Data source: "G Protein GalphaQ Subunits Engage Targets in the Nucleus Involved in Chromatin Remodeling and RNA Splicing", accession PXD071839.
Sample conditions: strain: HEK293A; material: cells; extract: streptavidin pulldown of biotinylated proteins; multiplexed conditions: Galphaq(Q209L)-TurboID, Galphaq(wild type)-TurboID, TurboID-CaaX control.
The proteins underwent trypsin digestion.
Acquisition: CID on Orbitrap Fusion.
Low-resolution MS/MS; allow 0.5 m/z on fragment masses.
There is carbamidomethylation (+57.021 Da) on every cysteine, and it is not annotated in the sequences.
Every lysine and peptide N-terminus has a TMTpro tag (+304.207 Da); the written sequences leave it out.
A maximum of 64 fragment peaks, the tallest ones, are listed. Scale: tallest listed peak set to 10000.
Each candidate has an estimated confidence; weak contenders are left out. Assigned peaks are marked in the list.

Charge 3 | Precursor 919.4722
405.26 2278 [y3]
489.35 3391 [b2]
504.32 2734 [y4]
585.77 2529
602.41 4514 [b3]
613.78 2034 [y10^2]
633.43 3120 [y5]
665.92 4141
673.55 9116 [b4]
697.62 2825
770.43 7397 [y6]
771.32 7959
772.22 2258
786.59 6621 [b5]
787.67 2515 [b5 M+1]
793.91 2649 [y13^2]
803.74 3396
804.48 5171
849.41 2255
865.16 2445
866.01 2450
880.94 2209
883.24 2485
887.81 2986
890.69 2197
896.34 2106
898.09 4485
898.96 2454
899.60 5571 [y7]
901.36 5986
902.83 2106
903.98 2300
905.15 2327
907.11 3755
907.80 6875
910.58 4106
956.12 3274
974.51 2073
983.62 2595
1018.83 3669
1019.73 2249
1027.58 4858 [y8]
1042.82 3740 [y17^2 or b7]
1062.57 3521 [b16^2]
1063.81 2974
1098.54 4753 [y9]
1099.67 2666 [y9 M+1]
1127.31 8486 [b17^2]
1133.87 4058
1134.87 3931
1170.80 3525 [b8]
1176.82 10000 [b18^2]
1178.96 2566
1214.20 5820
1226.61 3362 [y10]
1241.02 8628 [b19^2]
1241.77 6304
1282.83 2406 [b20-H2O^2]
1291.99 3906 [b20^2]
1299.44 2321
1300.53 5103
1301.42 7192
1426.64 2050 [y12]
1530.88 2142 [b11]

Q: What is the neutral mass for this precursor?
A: 2755.395 Da, obtained as 3 × (m/z − 1.00728).

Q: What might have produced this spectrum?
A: ALLALQQQCAEQAQEHEVETR
Estimated probability: 0.99
Other contenders: nothing close